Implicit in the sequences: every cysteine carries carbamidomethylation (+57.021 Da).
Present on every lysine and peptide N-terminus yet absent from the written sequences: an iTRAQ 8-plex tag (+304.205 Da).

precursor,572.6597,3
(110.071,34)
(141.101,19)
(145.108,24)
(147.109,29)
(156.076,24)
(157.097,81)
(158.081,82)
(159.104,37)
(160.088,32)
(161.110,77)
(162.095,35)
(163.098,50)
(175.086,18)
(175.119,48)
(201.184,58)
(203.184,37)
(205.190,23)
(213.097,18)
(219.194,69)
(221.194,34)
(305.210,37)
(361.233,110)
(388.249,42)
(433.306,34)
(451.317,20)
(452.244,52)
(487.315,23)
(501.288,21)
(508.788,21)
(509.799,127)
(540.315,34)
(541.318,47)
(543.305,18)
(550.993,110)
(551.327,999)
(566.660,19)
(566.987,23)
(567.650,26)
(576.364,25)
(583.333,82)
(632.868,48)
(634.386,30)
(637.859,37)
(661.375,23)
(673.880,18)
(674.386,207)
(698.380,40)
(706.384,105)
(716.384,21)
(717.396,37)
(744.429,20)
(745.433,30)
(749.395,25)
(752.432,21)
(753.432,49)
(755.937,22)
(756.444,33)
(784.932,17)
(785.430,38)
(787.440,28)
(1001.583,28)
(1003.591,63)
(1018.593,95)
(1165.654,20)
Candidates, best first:
- M[Oxidation]VFPAEGGKR (confidence 98%)
Elemental formula: C62[13C]14H126N20[15N]2O20S | Precursor error: -4.5 ppm | Bond coverage: 5 of 9 | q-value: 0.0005 | From protein: fructose-bisphosphatase (PTTT1_LOCUS35814, A0A8J9X667) | Location: 189-198 | Species: Phaeodactylum tricornutum | Measured neutral mass: 1714.957 Da | Residues whose order the peaks leave open: P4-E6, G7-K9
Interpreted peaks:
ion	m/z
y1	175.119
cleaved tag	305.210
y4(2+)	361.233
b1	452.244
b2-CH4SO	487.315
y7-NH3(2+)	501.288
y7(2+)	509.799
p-CH4SO(3+)	551.327
p-H2O(3+)	566.660
p-NH3(3+)	566.987
y8(2+)	583.333
y9(2+)	632.868
b3-CH4SO	634.386
b3	698.380
y7	1018.593
y8	1165.654

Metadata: Origin (species): Phaeodactylum tricornutum. Protease: trypsin. Spectrometer: LTQ Orbitrap Velos.